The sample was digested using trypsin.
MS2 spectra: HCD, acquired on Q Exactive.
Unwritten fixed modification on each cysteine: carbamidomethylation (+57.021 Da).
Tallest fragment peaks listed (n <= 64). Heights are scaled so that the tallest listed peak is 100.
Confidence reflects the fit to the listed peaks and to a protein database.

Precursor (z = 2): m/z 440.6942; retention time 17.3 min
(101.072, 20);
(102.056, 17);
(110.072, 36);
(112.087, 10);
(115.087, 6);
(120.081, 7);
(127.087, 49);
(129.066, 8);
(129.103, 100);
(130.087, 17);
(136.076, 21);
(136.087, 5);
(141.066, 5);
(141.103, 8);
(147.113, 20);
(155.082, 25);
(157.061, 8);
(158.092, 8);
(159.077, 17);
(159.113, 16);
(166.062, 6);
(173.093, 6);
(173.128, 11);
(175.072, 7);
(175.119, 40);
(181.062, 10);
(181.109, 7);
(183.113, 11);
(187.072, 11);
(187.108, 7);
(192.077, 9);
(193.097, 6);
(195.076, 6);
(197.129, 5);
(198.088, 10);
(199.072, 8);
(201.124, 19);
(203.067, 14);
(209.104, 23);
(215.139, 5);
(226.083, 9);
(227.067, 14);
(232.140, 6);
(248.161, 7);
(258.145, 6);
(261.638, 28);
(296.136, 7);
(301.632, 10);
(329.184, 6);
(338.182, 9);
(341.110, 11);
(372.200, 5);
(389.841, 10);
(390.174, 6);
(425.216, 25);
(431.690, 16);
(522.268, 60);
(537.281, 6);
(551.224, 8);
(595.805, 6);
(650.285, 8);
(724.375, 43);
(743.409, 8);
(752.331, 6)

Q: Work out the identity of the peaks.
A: 175.119 y1+ +R, 338.182 y2+ +Y, 425.216 y3+ +S, 522.268 y4+ +P, 261.638 y4++, 158.092 y1-NH3+, 226.083 b2-H2O+, 227.067 b2-NH3+, 341.110 b3-H2O+, 101.072 a1+, 431.690 parent-H2O++, 112.087 imm. R-NH3, 136.076 imm. Y

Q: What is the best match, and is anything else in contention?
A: QDDPSYR
Match confidence: firm, 99%

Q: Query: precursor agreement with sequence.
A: m/z (calc) = 440.6934; error = +1.8 ppm.